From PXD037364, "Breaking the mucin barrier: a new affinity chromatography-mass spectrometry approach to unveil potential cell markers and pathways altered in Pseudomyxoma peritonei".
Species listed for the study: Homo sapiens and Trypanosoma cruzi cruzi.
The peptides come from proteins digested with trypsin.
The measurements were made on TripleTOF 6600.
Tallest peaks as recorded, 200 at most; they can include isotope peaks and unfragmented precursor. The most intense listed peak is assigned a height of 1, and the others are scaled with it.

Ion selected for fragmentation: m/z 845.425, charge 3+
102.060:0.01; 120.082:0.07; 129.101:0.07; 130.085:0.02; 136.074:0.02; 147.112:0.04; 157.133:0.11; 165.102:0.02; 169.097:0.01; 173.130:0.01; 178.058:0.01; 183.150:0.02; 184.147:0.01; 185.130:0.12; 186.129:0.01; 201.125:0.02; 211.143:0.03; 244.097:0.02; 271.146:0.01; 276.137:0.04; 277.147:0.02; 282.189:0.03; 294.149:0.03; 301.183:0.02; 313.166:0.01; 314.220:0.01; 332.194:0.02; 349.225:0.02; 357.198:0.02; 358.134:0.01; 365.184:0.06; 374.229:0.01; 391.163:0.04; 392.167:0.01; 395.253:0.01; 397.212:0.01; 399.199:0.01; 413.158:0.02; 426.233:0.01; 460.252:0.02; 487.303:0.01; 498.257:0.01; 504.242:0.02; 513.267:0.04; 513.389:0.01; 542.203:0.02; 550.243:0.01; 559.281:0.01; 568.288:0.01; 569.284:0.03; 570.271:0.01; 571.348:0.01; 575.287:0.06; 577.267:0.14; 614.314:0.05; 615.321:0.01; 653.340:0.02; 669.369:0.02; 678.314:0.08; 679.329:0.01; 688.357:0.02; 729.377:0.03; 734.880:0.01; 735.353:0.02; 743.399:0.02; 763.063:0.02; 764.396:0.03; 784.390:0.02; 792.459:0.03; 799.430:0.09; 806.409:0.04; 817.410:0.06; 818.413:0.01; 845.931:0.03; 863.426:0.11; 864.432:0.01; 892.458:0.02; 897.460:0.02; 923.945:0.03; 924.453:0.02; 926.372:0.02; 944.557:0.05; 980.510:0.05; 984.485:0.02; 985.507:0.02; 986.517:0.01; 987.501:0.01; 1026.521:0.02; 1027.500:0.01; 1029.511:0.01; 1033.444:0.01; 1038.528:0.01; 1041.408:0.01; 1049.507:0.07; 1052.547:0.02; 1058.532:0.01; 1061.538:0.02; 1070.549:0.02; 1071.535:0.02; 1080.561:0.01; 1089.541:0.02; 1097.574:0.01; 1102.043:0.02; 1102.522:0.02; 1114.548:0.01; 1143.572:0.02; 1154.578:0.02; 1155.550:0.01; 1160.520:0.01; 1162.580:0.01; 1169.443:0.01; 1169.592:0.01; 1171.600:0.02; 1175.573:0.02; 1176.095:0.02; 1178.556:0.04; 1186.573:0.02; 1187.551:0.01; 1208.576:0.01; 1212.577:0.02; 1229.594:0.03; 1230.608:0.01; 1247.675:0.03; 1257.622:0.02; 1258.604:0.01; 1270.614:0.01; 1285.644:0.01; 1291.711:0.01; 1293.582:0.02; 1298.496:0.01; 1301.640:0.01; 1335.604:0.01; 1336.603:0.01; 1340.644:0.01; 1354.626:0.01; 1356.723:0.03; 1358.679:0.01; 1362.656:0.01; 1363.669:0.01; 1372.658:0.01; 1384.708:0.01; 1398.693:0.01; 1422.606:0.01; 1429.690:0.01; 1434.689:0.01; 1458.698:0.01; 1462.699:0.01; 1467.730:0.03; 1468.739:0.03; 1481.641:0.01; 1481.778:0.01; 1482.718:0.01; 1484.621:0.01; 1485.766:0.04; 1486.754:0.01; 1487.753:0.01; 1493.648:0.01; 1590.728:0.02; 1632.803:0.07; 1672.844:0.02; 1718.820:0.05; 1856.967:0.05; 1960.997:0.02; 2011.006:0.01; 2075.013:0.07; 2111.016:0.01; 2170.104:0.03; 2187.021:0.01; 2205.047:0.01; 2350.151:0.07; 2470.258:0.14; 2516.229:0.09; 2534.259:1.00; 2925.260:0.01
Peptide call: ALFQDIKKPAEDEWGKTPDAM[+15.9949]K (0.99)
Explained intensity: 63% | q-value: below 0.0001 | Protein match: Ferritin light chain (FTL, P02792) | Position in protein: 77-98 | Species: Homo sapiens | Stretches of unproven order: A1-L2, P18-D19
Peak assignments: 120.082 Imm-F, 129.101 y1-H2O, 130.085 y1-NH3, 147.112 y1, 157.133 a2, 185.130 b2, 276.137 y2-H2O, 294.149 y2, 332.194 b3, 365.184 y3, 391.163 internal-FQD, 392.167 internal-FQD M+1, 426.233 internal-KPAE, 460.252 b4, 513.267 y5-CH4SO, 575.287 b5, 577.267 y5, 614.314 y6-CH4SO, 615.321 y6-CH4SO M+1, 678.314 y6, 688.357 b6, 734.880 b13-NH3^2, 743.399 b13^2, 799.430 b7-NH3, 806.409 y7, 863.426 y8, 864.432 y8 M+1, 923.945 y16^2, 924.453 y16^2 M+1, 944.557 b8, 980.510 y17^2, 985.507 y9-CH4SO, 986.517 y9-CH4SO M+1, 1029.511 y18-NH3^2, 1049.507 y9, 1102.043 y19^2, 1143.572 y20-CH4SO^2, 1175.573 y20^2, 1178.556 y10, 1293.582 y11, 1356.723 b12, 1422.606 y12, 1467.730 b13-H2O, 1468.739 b13-H2O M+1, 1485.766 b13, 1493.648 y13, 1590.728 y14, 1718.820 y15, 1856.967 b16, 2011.006 y18-CH4SO, 2075.013 y18, 2170.104 b19, 2350.151 y20, 2534.259 precursor